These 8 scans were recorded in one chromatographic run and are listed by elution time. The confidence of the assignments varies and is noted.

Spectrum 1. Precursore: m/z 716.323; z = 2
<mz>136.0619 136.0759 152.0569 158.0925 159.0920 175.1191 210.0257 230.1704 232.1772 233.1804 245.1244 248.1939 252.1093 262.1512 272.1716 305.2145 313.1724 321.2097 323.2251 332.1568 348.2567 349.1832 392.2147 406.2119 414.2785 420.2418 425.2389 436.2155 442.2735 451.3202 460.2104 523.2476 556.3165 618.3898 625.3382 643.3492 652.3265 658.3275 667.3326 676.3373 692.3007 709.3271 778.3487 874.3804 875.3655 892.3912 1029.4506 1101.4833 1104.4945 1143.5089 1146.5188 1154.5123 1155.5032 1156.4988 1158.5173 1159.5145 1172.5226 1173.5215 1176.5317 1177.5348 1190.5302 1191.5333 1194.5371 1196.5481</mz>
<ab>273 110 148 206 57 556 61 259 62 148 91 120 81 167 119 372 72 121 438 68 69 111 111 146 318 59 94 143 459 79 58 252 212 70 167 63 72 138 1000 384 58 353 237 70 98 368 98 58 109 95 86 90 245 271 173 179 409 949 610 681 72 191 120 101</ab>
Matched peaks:
158.0925 → y1-NH3
159.0920 → Imm-W
175.1191 → y1
245.1244 → y2-NH3
262.1512 → y2
305.2145 → tag ion
332.1568 → y3-NH3
349.1832 → y3
406.2119 → b4-H3PO4^2
414.2785 → a1
436.2155 → y4
442.2735 → b1
523.2476 → y5
556.3165 → b2
625.3382 → b3-H3PO4
667.3326 → precursor-H3PO4^2
692.3007 → y6-NH3
709.3271 → y6
778.3487 → y7-H3PO4
892.3912 → y8-H3PO4
Candidate: (tmtpro)-HNS(ph)WSSSSR
Assignment confidence: 0.99
Share of listed intensity explained: 40%
Taxon: Mus musculus

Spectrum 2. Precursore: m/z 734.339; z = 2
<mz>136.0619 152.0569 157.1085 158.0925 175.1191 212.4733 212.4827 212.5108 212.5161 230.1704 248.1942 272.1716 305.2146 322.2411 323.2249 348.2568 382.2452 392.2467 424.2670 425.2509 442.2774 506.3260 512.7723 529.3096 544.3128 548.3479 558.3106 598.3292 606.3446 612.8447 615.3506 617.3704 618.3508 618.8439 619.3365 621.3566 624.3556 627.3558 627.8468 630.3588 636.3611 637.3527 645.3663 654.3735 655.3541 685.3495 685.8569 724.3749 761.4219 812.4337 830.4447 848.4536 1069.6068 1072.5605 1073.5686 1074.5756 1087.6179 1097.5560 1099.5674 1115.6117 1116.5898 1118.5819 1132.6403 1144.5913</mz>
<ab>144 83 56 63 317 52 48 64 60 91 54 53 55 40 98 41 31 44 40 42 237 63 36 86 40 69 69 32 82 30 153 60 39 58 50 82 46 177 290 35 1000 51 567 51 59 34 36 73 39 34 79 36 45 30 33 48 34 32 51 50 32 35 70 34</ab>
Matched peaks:
157.1085 → y1-H2O
158.0925 → y1-NH3
175.1191 → y1
305.2146 → tag ion
392.2467 → b1
424.2670 → y4-H2O
425.2509 → y4-NH3
442.2774 → y4
548.3479 → b2
598.3292 → y6-H3PO4
617.3704 → b3-H3PO4
655.3541 → y7-H3PO4
685.3495 → precursor-H3PO4^2
685.8569 → precursor-H3PO4^2+i
761.4219 → b5-H3PO4
Candidate: (tmtpro)-SRS(ph)GSS(ph)PGLR
Assignment confidence: 0.80
Close rivals: (tmtpro)-SRS(ph)GS(ph)SPGLR (0.15)
Localization is not certain.
Taxon: Mus musculus

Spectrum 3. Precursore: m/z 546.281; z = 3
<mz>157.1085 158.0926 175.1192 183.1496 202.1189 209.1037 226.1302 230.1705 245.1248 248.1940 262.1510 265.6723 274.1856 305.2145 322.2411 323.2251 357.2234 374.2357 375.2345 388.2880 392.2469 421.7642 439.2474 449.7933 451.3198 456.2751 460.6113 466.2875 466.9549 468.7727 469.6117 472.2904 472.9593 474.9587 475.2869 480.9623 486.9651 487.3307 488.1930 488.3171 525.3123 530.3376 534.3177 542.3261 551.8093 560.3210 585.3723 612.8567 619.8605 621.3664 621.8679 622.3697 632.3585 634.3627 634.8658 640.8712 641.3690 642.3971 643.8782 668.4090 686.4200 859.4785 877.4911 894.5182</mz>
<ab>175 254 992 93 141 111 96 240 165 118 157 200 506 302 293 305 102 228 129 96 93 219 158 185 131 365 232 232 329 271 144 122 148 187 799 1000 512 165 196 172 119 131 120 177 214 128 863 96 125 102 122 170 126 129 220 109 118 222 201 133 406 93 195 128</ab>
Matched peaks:
157.1085 → y1-H2O
158.0926 → y1-NH3
175.1192 → y1
245.1248 → y2-NH3
262.1510 → y2
265.6723 → b2-H3PO4^2
305.2145 → tag ion
357.2234 → y3-H2O
375.2345 → y3
421.7642 → y7^2
456.2751 → y8-H3PO4^2
488.3171 → y4
530.3376 → b2-H3PO4
585.3723 → y5
668.4090 → y6-H2O
686.4200 → y6
Candidate: (tmtpro)-S(ph)RS(ph)RTPLISR
Assignment confidence: 0.80
Close rivals: (tmtpro)-SRS(ph)RT(ph)PLISR (0.10); (tmtpro)-S(ph)RSRT(ph)PLISR (0.10)
Localization is not certain.
Taxon: Mus musculus

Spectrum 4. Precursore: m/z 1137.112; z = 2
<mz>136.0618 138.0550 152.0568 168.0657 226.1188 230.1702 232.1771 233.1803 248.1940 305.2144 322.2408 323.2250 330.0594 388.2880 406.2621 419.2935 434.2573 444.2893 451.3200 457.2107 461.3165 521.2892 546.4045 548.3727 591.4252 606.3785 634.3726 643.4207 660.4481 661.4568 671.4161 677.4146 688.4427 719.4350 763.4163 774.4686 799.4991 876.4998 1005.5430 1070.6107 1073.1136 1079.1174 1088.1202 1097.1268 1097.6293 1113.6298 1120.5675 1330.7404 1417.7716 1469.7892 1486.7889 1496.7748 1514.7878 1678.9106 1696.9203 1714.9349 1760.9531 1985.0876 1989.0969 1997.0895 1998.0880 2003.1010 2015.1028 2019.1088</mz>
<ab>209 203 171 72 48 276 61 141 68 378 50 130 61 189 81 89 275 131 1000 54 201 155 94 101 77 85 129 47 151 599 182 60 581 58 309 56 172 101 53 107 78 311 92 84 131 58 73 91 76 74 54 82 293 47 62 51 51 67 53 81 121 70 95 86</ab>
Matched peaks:
305.2144 → tag ion
451.3200 → y1
461.3165 → b1
546.4045 → a2
660.4481 → a3
661.4568 → y3
671.4161 → b3-NH3
688.4427 → b3
1088.1202 → precursor-H3PO4^2
1113.6298 → b8
1514.7878 → b13-H3PO4
1714.9349 → y15-H3PO4
Candidate: (tmtpro)-RINPPSSGGTSSS(ph)PIK(tmtpro)
Assignment confidence: 0.55
Close rivals: (tmtpro)-RINPPSSGGTS(ph)SSPIK(tmtpro) (0.10); (tmtpro)-RINPPSSGGT(ph)SSSPIK(tmtpro) (0.10); (tmtpro)-RINPPSSGGTSS(ph)SPIK(tmtpro) (0.05); something unlisted (0.20)
Localization is not certain.

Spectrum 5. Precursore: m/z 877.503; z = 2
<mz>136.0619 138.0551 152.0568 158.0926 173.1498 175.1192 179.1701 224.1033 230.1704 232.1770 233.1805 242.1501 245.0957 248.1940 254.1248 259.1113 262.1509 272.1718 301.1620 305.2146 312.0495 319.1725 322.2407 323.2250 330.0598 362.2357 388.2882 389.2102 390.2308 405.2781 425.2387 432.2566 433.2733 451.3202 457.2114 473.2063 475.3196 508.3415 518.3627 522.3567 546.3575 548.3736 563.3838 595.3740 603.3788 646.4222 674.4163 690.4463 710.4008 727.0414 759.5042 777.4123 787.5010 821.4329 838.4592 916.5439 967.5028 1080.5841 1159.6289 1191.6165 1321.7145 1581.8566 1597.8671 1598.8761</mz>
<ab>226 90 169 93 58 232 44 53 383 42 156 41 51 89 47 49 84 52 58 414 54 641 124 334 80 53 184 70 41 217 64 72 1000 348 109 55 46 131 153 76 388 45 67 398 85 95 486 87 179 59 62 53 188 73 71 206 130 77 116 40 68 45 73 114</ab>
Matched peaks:
242.1501 → IQ internal
305.2146 → tag ion
405.2781 → a1
433.2733 → b1
451.3202 → y1
508.3415 → y2
518.3627 → a2
546.3575 → b2
595.3740 → y3
646.4222 → a3
674.4163 → b3
710.4008 → y4
759.5042 → a4
787.5010 → b4
821.4329 → y5-NH3
838.4592 → y5
916.5439 → b5
967.5028 → y6
1080.5841 → y7
1159.6289 → b7
1191.6165 → y8-NH3
Candidate: (tmtpro)-QIQLEQDSGK(tmtpro)
Assignment confidence: 0.99
Share of listed intensity explained: 51%
Taxon: Mus musculus

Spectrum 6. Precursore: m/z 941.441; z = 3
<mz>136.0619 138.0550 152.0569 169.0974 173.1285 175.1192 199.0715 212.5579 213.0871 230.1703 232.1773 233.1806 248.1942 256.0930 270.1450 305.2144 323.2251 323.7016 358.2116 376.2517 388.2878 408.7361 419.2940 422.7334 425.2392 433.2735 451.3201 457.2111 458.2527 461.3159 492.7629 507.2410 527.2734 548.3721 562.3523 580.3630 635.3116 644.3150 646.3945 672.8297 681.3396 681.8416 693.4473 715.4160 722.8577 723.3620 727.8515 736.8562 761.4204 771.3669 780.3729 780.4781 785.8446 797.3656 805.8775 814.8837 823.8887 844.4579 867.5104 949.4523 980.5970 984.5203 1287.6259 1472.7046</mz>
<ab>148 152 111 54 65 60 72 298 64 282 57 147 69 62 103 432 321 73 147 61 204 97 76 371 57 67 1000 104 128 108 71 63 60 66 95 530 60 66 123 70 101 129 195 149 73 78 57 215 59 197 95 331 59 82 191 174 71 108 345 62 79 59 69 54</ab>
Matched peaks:
305.2144 → tag ion
323.7016 → b3^2
358.2116 → b4-H3PO4^2
422.7334 → b5-H3PO4^2
451.3201 → y1
458.2527 → b6-H3PO4^2
461.3159 → b1
507.2410 → b6^2
562.3523 → y2-H2O
580.3630 → y2
646.3945 → b3
693.4473 → y3
715.4160 → b4-H3PO4
780.4781 → y4
785.8446 → b12-H3PO4^2
844.4579 → b5-H3PO4
867.5104 → y5
980.5970 → y6
Candidate: (tmtpro)-RANS(ph)EASSS(ph)EGQSSLSSLEK(tmtpro)
Assignment confidence: 0.35
Close rivals: (tmtpro)-RANS(ph)EASS(ph)SEGQSSLSSLEK(tmtpro) (0.30); (tmtpro)-RANS(ph)EAS(ph)SSEGQSSLSSLEK(tmtpro) (0.25)
Localization is not certain.
Taxon: Mus musculus

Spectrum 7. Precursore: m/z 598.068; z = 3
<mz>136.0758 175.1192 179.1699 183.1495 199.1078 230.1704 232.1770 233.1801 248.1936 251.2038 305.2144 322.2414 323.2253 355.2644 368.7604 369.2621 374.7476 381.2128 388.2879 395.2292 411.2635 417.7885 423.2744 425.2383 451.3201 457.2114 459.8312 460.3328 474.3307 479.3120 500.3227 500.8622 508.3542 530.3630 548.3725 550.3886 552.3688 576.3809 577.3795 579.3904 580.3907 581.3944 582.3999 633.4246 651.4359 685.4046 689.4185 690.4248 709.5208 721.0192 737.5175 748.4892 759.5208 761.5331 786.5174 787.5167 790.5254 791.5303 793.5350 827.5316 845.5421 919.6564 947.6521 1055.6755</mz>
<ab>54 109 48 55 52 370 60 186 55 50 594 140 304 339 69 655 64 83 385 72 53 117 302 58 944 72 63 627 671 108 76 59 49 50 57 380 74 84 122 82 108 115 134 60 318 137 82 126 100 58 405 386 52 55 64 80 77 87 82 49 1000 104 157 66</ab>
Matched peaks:
199.1078 → PT internal
305.2144 → tag ion
369.2621 → b1^2
374.7476 → y4^2
395.2292 → PPTV internal
417.7885 → b2^2
423.2744 → y5^2
451.3201 → y1
474.3307 → b3^2
550.3886 → y2
633.4246 → y3-H2O
651.4359 → y3
709.5208 → a1
737.5175 → b1
748.4892 → y4
827.5316 → y5-H2O
845.5421 → y5
919.6564 → a3
947.6521 → b3
1055.6755 → y7
Candidate: (tmtpro)-K(tmtpro)PLPPTVK(tmtpro)
Assignment confidence: 0.99
Share of listed intensity explained: 56%
Taxon: Mus musculus

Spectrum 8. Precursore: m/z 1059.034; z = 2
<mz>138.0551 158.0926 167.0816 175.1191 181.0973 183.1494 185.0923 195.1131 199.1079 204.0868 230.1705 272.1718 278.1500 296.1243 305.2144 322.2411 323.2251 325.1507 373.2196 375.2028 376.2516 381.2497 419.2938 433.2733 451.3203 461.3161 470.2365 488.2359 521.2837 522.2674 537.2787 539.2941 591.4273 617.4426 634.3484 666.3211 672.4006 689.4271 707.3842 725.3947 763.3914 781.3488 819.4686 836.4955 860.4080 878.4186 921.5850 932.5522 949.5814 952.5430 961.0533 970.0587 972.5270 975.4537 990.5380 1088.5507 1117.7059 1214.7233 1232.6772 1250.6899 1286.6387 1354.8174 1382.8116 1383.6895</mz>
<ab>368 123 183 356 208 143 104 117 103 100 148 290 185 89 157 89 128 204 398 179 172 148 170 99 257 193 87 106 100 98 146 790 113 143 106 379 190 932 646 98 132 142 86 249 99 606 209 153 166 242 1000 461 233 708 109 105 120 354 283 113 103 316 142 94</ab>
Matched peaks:
158.0926 → y1-NH3
175.1191 → y1
305.2144 → tag ion
373.2196 → y3
461.3161 → b1
539.2941 → y5-H3PO4
672.4006 → b3-NH3
689.4271 → b3
707.3842 → y7-H3PO4
819.4686 → b4-NH3
836.4955 → b4
921.5850 → a5
932.5522 → b5-NH3
949.5814 → b5
1214.7233 → b8-H3PO4
1382.8116 → b10-H3PO4
Candidate: (tmtpro)-RIDFIPVS(ph)PAPS(ph)PTR
Assignment confidence: 0.98
Share of listed intensity explained: 35%
Taxon: Mus musculus

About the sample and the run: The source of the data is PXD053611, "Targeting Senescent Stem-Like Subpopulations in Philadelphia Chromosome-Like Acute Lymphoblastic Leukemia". The material is from Mus musculus. Sample conditions: run type: fraction series; material: leukemia cells from xenograft; health: CRLF2-rearranged Ph-like B-cell acute lymphoblastic leukemia; treatment: ruxolitinib in vivo; extract: TiO2 phosphopeptide enrichment; mixed channels: ruxolitinib 0, 3, 7, 28, 56 days in two xenograft models; fraction: 20. The digesting enzyme was trypsin. Mass spectrometer: Q Exactive HF. Fragmentation method: HCD.